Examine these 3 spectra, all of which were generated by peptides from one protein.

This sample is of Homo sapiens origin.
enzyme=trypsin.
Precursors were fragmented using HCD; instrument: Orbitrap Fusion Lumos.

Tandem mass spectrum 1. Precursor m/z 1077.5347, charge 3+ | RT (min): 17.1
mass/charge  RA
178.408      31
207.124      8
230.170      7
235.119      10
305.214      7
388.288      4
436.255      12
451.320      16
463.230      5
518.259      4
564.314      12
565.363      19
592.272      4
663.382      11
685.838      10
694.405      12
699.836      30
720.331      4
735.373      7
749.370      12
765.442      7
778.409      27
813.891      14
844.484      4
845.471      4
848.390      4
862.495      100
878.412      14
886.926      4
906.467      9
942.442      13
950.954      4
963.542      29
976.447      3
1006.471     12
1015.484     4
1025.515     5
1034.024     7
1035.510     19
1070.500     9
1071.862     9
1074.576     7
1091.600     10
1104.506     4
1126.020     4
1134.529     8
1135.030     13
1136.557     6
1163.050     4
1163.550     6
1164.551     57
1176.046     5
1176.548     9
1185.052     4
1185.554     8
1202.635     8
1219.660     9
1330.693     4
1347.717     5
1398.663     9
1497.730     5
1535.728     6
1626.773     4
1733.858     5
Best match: [TMTpro]-MQVDQEEPHVEEQQQQTPAENK[TMTpro], confident, 99%
Identified fragments: 207.12 internal-PH-CO, 235.12 internal-PH, 305.21 intact tag, 436.26 b1+, 451.32 y1+, 463.23 internal-EPHV, 564.31 b2+, 565.36 y2+, 592.27 internal-PHVEE, 663.38 b3+, 694.41 y3+, 699.84 b9++, 720.33 internal-PHVEEQ, 749.37 b10++, 765.44 y4+, 778.41 b4+, 813.89 b11++, 844.48 y5-H2O+, 845.47 y5-NH3+, 862.50 y5+, 878.41 b12++, 906.47 b5+, 942.44 b13++, 963.54 y6+, 1006.47 b14++, 1025.52 y15-NH3++, 1034.02 y15++, 1035.51 b6+, 1070.50 b15++, 1071.86 precursor-NH3+++, 1074.58 y7-NH3+, 1091.60 y7+, 1126.02 b16-NH3++, 1134.53 b16++, 1135.03 b16++ 13C, 1136.56 a7+, 1164.55 b7+, 1176.05 b17-H2O++, 1176.55 b17-NH3++, 1185.05 b17++, 1185.55 b17++ 13C, 1202.64 y8-NH3+, 1219.66 y8+, 1330.69 y9-NH3+, 1347.72 y9+, 1398.66 b9+, 1497.73 b10+, 1626.77 b11+, 1733.86 y12+

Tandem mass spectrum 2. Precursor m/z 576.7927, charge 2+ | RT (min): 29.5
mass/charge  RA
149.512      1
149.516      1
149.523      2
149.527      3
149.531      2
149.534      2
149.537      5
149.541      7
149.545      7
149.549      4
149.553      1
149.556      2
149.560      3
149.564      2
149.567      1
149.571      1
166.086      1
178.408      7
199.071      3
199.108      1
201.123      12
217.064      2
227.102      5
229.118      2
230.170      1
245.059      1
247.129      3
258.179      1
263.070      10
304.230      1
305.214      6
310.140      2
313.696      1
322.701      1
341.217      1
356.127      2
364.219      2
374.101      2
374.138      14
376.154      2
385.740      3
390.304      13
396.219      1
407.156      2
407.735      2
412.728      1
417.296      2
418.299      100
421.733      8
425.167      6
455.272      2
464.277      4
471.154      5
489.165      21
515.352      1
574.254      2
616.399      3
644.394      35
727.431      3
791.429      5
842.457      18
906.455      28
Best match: [TMTpro]-LPEM[Oxidation]DID, fairly confident, 90%
Identified fragments: 199.11 internal-PE-CO, 227.10 internal-PE, 229.12 y2-H2O+, 247.13 y2+, 263.07 internal-M[Oxidation]D, 305.21 intact tag, 356.13 internal-PEM[Oxidation]-H2O, 374.14 internal-PEM[Oxidation], 376.15 internal-M[Oxidation]DI, 390.30 a1+, 418.30 b1+, 489.17 internal-PEM[Oxidation]D, 515.35 b2+, 616.40 a3+, 644.39 b3+, 727.43 b4-CH4SO+, 791.43 b4+, 842.46 b5-CH4SO+, 906.46 b5+

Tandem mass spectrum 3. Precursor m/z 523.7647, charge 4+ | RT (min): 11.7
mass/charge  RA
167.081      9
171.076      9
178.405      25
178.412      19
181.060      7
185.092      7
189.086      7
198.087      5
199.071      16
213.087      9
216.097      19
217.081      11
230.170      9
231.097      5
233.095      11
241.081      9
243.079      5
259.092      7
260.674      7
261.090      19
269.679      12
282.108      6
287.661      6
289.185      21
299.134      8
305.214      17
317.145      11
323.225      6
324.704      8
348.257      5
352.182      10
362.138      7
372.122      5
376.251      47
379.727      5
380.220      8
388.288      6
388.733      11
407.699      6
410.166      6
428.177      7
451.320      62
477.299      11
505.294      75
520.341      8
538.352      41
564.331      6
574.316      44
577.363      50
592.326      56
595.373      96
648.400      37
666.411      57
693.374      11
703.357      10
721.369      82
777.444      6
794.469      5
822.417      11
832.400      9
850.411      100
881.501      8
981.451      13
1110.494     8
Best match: [TMTpro]-AESEEMETSQAGSK[TMTpro], confident, 99%
Identified fragments: 171.08 internal-TS-H2O, 189.09 internal-TS, 198.09 internal-SQ-H2O, 199.07 internal-ES-H2O, 213.09 internal-ET-H2O, 216.10 internal-SQ, 217.08 internal-ES, 231.10 internal-ET, 233.10 internal-EM-CO, 241.08 internal-EE-H2O, 243.08 internal-EM-H2O, 259.09 internal-EE, 260.67 y2-H2O++, 261.09 internal-EM, 269.68 y2++, 289.19 y3-H2O++, 299.13 internal-TSQ-H2O, 305.21 intact tag, 317.15 internal-TSQ, 324.70 y4-H2O++, 348.26 a1+, 362.14 internal-MET, 376.25 b1+, 388.73 y5-H2O++, 451.32 y1+, 477.30 a2+, 505.29 b2+, 520.34 y2-H2O+, 538.35 y2+, 564.33 a3+, 574.32 b3-H2O+, 577.36 y3-H2O+, 592.33 b3+, 595.37 y3+, 648.40 y4-H2O+, 666.41 y4+, 693.37 a4+, 703.36 b4-H2O+, 721.37 b4+, 777.44 y5-NH3+, 794.47 y5+, 822.42 a5+, 832.40 b5-H2O+, 850.41 b5+, 881.50 y6+, 981.45 b6+, 1110.49 b7+

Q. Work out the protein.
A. Heat shock 70 kDa protein 4 (HSPA4, P34932).

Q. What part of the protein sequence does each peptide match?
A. MQVDQEEPHVEEQQQQTPAENK (522-543), AESEEMETSQAGSK (544-557), LPEMDID (834-840).

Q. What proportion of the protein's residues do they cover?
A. 43 of 840 residues covered (5%).